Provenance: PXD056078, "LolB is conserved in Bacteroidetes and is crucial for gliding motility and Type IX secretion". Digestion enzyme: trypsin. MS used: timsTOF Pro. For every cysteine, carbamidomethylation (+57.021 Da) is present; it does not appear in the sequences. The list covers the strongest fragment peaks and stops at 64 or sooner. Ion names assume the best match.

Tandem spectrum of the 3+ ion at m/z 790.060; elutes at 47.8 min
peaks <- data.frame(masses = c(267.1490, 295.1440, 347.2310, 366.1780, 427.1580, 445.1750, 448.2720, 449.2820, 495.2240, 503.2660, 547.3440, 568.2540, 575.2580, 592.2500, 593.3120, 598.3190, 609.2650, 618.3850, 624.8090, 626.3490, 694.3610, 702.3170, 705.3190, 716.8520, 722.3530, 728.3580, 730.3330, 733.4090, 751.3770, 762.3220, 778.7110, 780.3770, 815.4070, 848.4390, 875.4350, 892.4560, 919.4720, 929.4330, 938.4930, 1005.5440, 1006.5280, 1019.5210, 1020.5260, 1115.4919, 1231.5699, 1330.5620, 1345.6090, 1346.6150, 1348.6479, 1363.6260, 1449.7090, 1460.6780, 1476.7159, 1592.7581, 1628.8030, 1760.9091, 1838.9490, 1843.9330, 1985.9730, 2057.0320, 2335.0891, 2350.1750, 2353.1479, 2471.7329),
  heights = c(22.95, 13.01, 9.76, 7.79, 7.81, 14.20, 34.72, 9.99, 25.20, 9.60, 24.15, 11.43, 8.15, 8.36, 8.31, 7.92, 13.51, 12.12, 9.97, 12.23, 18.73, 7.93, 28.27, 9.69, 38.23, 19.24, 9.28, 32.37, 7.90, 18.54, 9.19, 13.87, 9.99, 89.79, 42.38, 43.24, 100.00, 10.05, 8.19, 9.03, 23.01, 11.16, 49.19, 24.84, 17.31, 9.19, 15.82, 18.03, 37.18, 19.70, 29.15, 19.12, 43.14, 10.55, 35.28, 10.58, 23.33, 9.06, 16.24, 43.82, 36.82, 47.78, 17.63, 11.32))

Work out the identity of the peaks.
267.1490 a_2, 295.1440 b_2, 347.2310 y_3, 366.1780 b_3, 448.2720 y_4, 495.2240 b_4, 547.3440 y_5, 592.2500 b_5-NH3, 609.2650 b_5, 618.3850 y_6, 624.8090 y_12++, 705.3190 b_6-NH3, 722.3530 b_6, 733.4090 y_7, 815.4070 y_16-NH3++, 848.4390 y_8, 875.4350 b_8-NH3, 892.4560 b_8, 919.4720 y_9, 1005.5440 b_9, 1020.5260 y_10, 1231.5699 y_12-NH3, 1345.6090 y_13-H2O, 1346.6150 y_13-NH3, 1348.6479 b_12, 1363.6260 y_13, 1449.7090 b_13, 1476.7159 y_14, 1628.8030 y_16-H2O, 1985.9730 y_19-NH3, 2057.0320 y_20-NH3

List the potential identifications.
1) FFAENLGILDNNTADDAVTTVK: very strong

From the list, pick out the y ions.
y3, y4, y5, y6, y7, y8, y9, y10, y12, y13 and y14.

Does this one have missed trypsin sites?
The peptide contains none.

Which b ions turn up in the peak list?
b2, b3, b4, b5, b6, b8, b9, b12 and b13.